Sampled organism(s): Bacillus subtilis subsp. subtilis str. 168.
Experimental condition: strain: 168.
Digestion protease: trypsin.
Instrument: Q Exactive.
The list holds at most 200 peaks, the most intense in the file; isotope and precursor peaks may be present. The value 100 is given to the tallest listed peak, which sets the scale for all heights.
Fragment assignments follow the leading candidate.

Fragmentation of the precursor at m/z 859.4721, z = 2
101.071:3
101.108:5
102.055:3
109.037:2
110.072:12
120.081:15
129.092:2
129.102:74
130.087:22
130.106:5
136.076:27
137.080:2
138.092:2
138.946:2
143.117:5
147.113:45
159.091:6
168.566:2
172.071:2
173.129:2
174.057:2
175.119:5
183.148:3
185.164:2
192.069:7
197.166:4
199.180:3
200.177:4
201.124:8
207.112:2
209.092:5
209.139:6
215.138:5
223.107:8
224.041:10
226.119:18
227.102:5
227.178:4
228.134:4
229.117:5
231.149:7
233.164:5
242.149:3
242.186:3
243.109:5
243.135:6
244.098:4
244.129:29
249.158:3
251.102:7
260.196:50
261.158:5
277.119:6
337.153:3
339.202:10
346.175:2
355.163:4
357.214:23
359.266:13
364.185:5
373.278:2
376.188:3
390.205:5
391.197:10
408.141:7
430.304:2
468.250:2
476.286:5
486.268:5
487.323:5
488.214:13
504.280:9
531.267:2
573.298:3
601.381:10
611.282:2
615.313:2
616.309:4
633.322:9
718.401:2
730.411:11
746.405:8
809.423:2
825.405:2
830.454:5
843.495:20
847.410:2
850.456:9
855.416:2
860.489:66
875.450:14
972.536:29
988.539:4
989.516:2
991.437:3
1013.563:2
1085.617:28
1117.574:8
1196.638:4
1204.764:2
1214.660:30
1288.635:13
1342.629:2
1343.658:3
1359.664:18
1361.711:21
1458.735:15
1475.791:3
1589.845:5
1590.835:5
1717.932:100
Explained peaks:
101.108  a1
102.055  imm(E)
120.081  imm(F)
129.102  y1-H2O
130.087  y1-NH3
130.106  y1-H2O isotope
147.113  y1
172.071  int(NG)
201.124  int(DL-CO)
215.138  int(EL-CO)
226.119  b2-H2O
227.102  b2-NH3
228.134  int(GAV)
229.117  int(DL)
233.164  int(LF-CO)
242.186  y2-H2O
243.109  int(NGA)
243.135  int(EL)
244.129  b2
260.196  y2
261.158  int(LF)
277.119  int(FE)
339.202  b3-H2O
357.214  b3
359.266  y3
376.188  int(DLF)
390.205  int(LFE)
430.304  y4
476.286  a4
486.268  b4-H2O
487.323  y5
504.280  b4
615.313  b5-H2O
616.309  b10 2+
633.322  b5
730.411  y7
746.405  b6
843.495  y8
850.456  p-H2O 2+
875.450  b7
972.536  y9
988.539  b8
1085.617  y10
1117.574  b9
1196.638  y11-H2O
1214.660  y11
1288.635  b11
1342.629  b12-NH3
1359.664  b12
1361.711  y12
1458.735  b13
1589.845  y14
1590.835  y14 isotope
1717.932  p
Candidates, best first:
1. KDLFELELENGAVLK (confidence 99%)
Modified residues: none
Calculated mass: 1716.9298 Da
Precursor error: -0.1 ppm
Share of listed intensity explained: 71%
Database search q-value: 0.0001
From protein: NADH dehydrogenase (ahpF, P42974)
Protein positions: 292-306
Species: Bacillus subtilis